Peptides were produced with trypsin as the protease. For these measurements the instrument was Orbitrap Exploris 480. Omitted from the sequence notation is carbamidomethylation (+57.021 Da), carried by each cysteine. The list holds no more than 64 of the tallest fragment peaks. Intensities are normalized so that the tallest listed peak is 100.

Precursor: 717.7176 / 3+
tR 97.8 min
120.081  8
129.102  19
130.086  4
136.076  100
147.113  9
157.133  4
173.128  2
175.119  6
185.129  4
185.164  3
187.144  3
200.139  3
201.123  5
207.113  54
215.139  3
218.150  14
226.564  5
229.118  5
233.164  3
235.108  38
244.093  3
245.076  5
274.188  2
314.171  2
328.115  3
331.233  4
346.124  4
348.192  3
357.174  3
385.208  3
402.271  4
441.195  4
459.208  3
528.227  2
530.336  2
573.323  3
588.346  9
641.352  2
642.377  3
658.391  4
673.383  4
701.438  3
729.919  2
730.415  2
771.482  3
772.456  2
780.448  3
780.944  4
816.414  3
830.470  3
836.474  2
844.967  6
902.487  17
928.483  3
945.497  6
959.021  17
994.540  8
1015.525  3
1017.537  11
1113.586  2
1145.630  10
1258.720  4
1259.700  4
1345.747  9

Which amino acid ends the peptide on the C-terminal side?
Lysine, written K.

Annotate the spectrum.
147.113 = y1 +K, 218.150 = y2 +A, 331.233 = y3 +I, 402.271 = y4 +A, 530.336 = y5 +Q, 658.391 = y6 +Q, 771.482 = y7 +I, 1017.537 = y9 +DM, 1145.630 = y10 +K, 573.323 = y10²⁺, 1258.720 = y11 +I, 1345.747 = y12 +S, 673.383 = y12²⁺, 729.919 = y13²⁺ +I, 780.448 = y14²⁺ +T, 844.967 = y15²⁺ +Q[+0.9840], 902.487 = y16²⁺ +D, 959.021 = y17²⁺ +L, 994.540 = y18²⁺ +A, 235.108 = b2 +YA, 348.192 = b3 +L, 129.102 = y1-H2O, 130.086 = y1-NH3, 200.139 = y2-H2O, 201.123 = y2-NH3, 641.352 = y6-NH3, 207.113 = a2, 157.133 = int. AL-CO, 185.129 = int. AL, 187.144 = int. TI-CO, 215.139 = int. TI, 229.118 = int. LD, 245.076 = int. DQ[+0.9840], 328.115 = int. DQ[+0.9840]T-H2O, 346.124 = int. DQ[+0.9840]T, 459.208 = int. LDQ[+0.9840]T, 136.076 = imm Y, 730.415 = y13²⁺ M+1, 780.944 = y14²⁺ M+1

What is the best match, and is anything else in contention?
YALDQ[+0.9840]TISIKDMIQQAIAK
How sure: 0.95